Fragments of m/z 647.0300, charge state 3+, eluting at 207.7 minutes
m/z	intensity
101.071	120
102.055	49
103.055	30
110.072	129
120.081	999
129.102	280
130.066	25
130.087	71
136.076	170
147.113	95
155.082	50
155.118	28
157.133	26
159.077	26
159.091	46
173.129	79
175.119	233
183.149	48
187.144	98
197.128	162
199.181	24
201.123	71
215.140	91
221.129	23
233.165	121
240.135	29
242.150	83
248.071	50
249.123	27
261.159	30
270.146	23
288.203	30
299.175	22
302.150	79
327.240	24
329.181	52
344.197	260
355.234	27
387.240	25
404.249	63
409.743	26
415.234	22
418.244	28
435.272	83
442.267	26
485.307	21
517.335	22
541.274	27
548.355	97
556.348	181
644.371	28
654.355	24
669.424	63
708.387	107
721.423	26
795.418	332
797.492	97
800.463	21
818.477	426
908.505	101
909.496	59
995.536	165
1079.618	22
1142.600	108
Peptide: KVVSAALQFSLSC(cam)IFLR
Match confidence: 99%
Chemical formula: C89H147N23O23S | Calculated mass: 1938.0761 Da | Precursor mass error: -4.1 ppm | Intensity explained: 55% | Bond coverage: 13 of 16 | Measured neutral mass: 1938.068 Da
Marked peaks:
101.071	120	imm(Q)
102.055	49	unassigned
103.055	30	unassigned
110.072	129	unassigned
120.081	999	imm(F)
129.102	280	unassigned
130.066	25	unassigned
130.087	71	unassigned
136.076	170	unassigned
147.113	95	unassigned
155.082	50	unassigned
155.118	28	b3-H2O++
157.133	26	unassigned
159.077	26	SA internal
159.091	46	unassigned
173.129	79	SL-CO internal
175.119	233	y1+
183.149	48	unassigned
187.144	98	unassigned
197.128	162	unassigned
199.181	24	unassigned
201.123	71	SL internal
215.140	91	unassigned
221.129	23	unassigned
233.165	121	IF-CO internal
240.135	29	unassigned
242.150	83	LQ internal
248.071	50	SC(cam) internal
249.123	27	unassigned
261.159	30	IF internal
270.146	23	unassigned
288.203	30	y2+
299.175	22	unassigned
302.150	79	unassigned
327.240	24	b3+
329.181	52	VSAA internal
344.197	260	unassigned
355.234	27	unassigned
387.240	25	unassigned
404.249	63	unassigned
409.743	26	unassigned
415.234	22	unassigned
418.244	28	y3-NH3+
435.272	83	y3+
442.267	26	unassigned
485.307	21	b5+
517.335	22	unassigned
541.274	27	unassigned
548.355	97	y4+
556.348	181	b6+
644.371	28	unassigned
654.355	24	unassigned
669.424	63	b7+
708.387	107	y5+
721.423	26	unassigned
795.418	332	y6+
797.492	97	b8+
800.463	21	unassigned
818.477	426	unassigned
908.505	101	y7+
909.496	59	unassigned
995.536	165	y8+
1079.618	22	unassigned
1142.600	108	y9+

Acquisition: Sample origin: Homo sapiens. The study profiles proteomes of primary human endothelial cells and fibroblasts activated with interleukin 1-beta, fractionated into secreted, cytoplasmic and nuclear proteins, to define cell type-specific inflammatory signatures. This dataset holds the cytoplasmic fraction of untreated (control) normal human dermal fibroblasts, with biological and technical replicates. The sample: material: primary fibroblasts; treatment: untreated control; extract: cytoplasmic fraction; method: LC-MS/MS data-dependent, Q Exactive, label-free. The proteins had been digested by trypsin. Fragmentation type: HCD.